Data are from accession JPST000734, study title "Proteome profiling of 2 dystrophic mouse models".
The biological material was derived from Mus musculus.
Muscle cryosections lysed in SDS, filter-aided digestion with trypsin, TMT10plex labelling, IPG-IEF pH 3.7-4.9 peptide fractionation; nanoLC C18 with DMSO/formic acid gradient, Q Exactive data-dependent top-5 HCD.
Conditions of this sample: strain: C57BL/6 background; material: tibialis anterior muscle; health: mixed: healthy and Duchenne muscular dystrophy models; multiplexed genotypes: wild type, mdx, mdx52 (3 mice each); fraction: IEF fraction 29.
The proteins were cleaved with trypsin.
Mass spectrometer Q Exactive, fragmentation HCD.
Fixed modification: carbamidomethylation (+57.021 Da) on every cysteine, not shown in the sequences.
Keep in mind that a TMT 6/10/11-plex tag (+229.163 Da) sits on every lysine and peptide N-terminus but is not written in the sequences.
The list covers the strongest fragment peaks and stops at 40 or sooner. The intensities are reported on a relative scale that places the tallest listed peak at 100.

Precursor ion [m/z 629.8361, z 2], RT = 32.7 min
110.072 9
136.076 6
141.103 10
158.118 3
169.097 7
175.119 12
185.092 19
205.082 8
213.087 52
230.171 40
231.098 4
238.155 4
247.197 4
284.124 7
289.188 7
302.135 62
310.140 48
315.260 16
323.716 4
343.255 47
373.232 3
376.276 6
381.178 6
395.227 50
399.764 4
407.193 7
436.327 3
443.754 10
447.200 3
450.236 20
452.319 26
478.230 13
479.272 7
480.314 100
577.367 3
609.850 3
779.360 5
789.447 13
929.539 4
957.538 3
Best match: LHPPDPAPDA
Probability: 0.99
Mods: only the fixed ones
Chemical formula: C54[13C]4H88N13[15N]O17
Calculated mass: 1257.6556 Da
Intensity explained: 87%
Taxon: Mus musculus
Ions assigned: H immonium = 110.072 | internal-PA-CO = 141.103 | internal-PA = 169.097 | internal-PD-CO = 185.092 | y2 = 205.082 | internal-PD = 213.087 | whole tag = 230.171 | y3-H2O = 284.124 | y3 = 302.135 | internal-PPD = 310.140 | a1 = 315.260 | b1 = 343.255 | internal-PDPA = 381.178 | b5^2+ = 395.227 | internal-PPDP = 407.193 | b6^2+ = 443.754 | internal-HPPD = 447.200 | a2 = 452.319 | internal-PPDPA = 478.230 | b7^2+ = 479.272 | b2 = 480.314 | b3 = 577.367 | y8 = 779.360 | b5 = 789.447 | a7 = 929.539 | b7 = 957.538